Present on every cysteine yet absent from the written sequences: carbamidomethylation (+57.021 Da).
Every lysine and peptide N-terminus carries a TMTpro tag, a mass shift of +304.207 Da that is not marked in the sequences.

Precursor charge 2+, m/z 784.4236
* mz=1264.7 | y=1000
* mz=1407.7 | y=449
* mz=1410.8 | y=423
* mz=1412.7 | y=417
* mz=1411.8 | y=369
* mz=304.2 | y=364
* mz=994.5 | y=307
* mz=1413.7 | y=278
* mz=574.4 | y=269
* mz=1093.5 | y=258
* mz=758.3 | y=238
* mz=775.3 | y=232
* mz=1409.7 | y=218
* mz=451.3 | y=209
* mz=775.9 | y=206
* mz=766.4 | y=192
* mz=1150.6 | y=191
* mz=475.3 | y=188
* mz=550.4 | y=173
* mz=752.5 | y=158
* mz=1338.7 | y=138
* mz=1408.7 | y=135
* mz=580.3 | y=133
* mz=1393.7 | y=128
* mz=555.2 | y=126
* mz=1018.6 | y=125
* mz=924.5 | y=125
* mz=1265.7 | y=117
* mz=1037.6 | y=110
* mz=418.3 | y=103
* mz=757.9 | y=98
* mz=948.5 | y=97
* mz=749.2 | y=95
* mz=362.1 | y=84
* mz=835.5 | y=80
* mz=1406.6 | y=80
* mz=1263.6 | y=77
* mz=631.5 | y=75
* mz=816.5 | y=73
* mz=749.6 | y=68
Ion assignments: 304.2 y2; 362.1 b1; 475.3 b2; 574.4 b3; 631.5 b4; 775.3 parent-H2O^2; 835.5 b6; 948.5 b7; 994.5 y9; 1093.5 y10; 1264.7 b10; 1265.7 b10+i; 1393.7 b11
Candidate peptides:
1) GIVGFGLSNDER (prob. 99%)
Chemical formula: C62[13C]7H111N17[15N]2O22
Monoisotopic mass: 1566.8327 Da
From protein: Adenosine deaminase (KY5_4776c, A0A291QE90)
Organism: Streptomyces formicae
Neutral mass: 1566.833 Da
Order taken from the database: F5-G6, S8-D10

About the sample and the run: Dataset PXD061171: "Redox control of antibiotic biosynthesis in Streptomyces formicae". organism=Streptomyces formicae. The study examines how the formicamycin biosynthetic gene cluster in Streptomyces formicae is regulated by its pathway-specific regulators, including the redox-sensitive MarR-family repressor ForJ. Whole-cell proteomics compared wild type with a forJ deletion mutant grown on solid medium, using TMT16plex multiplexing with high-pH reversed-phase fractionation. Experimental condition: material: whole-cell biomass; medium: SFM agar; time: 5 days growth. The protein sample was treated with trypsin for digestion. Fragmentation: CID; instrument: Orbitrap Eclipse. Expect fragment mass errors of up to 0.5 m/z.